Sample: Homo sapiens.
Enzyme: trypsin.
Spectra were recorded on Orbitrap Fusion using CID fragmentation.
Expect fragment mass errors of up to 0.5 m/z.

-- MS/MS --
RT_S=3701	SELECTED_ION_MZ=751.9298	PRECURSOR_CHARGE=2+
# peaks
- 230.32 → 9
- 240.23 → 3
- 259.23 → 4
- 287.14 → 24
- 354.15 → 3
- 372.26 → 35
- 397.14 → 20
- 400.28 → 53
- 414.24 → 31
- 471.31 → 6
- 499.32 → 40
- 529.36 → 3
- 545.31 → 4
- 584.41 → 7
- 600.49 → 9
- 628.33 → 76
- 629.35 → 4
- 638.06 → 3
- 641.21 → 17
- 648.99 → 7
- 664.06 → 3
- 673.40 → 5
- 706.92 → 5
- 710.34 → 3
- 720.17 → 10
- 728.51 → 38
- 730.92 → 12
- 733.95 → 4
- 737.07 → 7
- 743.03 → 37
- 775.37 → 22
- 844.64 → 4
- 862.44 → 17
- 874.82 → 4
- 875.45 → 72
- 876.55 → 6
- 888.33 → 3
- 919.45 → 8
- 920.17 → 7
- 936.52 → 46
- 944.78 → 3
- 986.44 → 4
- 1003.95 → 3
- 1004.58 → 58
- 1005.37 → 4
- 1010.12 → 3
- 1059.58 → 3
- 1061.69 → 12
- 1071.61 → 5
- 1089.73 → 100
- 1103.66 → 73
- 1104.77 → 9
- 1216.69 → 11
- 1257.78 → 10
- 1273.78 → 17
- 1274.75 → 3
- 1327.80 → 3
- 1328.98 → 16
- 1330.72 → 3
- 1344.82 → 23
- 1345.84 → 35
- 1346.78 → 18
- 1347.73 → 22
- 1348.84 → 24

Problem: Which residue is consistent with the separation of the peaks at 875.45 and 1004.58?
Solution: Gap 129.13: glutamate (E), residue mass 129.04.

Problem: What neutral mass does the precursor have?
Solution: 1501.845 Da [(m/z − 1.00728) × 2].

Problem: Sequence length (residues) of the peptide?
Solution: 12 residues.

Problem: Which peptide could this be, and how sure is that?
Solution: [TMT6plex]-GIVEFSGK[Acetyl]PAAR (very high, 99%)

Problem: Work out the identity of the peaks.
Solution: 259.23: a1, 287.14: b1, 372.26: a2, 397.14: y4-NH3, 400.28: b2, 414.24: y4, 471.31: a3, 499.32: b3, 584.41: y5, 628.33: b4, 629.35: b4 isotope, 641.21: y6, 710.34: y7-H2O, 728.51: y7, 743.03: p-H2O++, 775.37: b5, 844.64: b6-H2O, 862.44: b6, 875.45: y8, 876.55: y8 isotope, 919.45: b7, 986.44: y9-H2O, 1004.58: y9, 1061.69: a8, 1071.61: b8-H2O, 1089.73: b8, 1103.66: y10, 1104.77: y10 isotope, 1216.69: y11, 1257.78: b10

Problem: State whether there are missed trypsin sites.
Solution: Count: 0.

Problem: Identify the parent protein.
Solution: Non-POU domain-containing octamer-binding protein (NONO, Q15233), residues 191 to 202.

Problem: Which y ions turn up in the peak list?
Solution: y4, y5, y6, y7, y8, y9, y10 and y11.

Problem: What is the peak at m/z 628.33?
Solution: m/z 628.33: b4, the first 4 residues (GIVE), charge 1+.